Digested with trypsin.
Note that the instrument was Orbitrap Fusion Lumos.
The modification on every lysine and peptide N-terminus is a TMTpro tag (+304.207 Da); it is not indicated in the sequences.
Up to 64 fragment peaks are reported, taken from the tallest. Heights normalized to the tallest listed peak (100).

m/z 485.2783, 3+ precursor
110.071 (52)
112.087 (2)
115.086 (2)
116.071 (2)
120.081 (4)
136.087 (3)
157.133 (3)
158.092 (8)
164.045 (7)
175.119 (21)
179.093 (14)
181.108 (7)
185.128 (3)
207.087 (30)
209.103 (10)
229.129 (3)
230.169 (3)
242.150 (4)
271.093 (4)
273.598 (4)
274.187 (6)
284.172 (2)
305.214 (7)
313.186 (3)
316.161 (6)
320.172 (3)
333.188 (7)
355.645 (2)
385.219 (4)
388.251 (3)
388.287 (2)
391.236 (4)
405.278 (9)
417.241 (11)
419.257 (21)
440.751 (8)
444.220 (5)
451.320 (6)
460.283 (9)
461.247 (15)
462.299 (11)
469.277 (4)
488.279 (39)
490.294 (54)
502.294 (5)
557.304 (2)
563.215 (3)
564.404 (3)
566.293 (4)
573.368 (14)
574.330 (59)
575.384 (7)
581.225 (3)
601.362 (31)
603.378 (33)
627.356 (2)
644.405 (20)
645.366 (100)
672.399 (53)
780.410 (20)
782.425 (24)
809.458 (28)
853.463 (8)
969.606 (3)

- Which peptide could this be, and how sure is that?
  * QGVGHPIQSAR: 99%

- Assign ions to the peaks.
  110.071 is immonium H, 112.087 is immonium R-NH3, 158.092 is y1-NH3, 175.119 is y1, 229.129 is y2-NH3, 305.214 is tag ion, 316.161 is y3-NH3, 333.188 is y3, 405.278 is a1, 440.751 is b6++, 444.220 is y4-NH3, 461.247 is y4, 462.299 is a2, 490.294 is b2, 557.304 is y5-NH3, 574.330 is y5

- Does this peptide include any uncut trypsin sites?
  Missed cleavages: none.

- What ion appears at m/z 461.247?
  m/z 461.247 = y4; the last 4 residues (QSAR), charge 1+.